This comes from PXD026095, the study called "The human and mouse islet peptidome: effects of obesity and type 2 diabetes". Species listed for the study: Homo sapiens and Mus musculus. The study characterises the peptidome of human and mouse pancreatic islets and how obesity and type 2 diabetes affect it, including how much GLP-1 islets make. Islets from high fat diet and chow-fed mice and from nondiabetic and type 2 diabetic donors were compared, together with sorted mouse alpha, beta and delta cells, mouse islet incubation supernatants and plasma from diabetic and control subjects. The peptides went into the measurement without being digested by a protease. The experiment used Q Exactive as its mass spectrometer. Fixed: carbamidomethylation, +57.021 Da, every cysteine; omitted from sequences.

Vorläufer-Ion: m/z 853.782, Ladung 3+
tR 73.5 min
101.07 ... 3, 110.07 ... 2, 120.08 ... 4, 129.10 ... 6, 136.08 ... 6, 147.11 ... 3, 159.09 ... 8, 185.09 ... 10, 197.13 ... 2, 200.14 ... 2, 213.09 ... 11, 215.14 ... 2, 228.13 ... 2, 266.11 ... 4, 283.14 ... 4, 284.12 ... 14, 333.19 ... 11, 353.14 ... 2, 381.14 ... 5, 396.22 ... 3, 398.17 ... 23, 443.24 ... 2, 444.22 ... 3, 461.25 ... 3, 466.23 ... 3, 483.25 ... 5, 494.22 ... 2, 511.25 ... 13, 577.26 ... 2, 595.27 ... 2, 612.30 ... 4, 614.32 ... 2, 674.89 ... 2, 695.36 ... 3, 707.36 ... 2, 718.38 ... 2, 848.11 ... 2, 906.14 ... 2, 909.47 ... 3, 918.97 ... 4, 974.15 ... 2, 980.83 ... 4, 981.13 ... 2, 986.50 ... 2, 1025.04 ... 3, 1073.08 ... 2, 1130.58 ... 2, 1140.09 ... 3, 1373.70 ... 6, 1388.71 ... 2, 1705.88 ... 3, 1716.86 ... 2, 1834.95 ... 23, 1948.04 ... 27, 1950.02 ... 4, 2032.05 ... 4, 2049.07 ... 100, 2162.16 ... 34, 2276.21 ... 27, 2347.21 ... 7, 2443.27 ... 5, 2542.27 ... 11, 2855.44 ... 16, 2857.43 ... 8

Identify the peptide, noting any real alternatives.
DPANITLEPMEIRTFLASVQWK [confident]

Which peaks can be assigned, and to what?
101.07 imm Q, 120.08 imm F, 129.10 y1-H2O, 147.11 y1, 159.09 imm W, 185.09 a2, 197.13 internal-IT-H2O, 200.14 internal-NI-CO, 213.09 b2, 215.14 internal-IT, 228.13 internal-NI, 266.11 b3-H2O, 283.14 internal-PAN, 284.12 b3, 333.19 y2, 381.14 b4-NH3, 396.22 internal-PANI, 398.17 b4, 443.24 y3-H2O, 444.22 y3-NH3, 461.25 y3, 483.25 a5, 494.22 b5-NH3, 511.25 b5, 595.27 b6-NH3, 612.30 b6, 674.89 y11²⁺, 707.36 b7-H2O, 909.47 y15-NH3²⁺, 1025.04 y17²⁺, 1073.08 y18-NH3²⁺, 1834.95 y15, 1948.04 y16, 2032.05 y17-NH3, 2049.07 y17, 2162.16 y18, 2276.21 y19

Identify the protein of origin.
Lysosomal alpha-mannosidase (MAN2B1, O00754, Homo sapiens), residues 986 to 1007.

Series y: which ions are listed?
y1, y2, y3, y11, y15, y16, y17, y18 and y19.

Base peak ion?
Ion y17 is the peak at m/z 2049.07: the last 17 residues (TLEPMEIRTFLASVQWK), charge 1+.

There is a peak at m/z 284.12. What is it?
Ion b3 is the peak at m/z 284.12: the first 3 residues (DPA), charge 1+.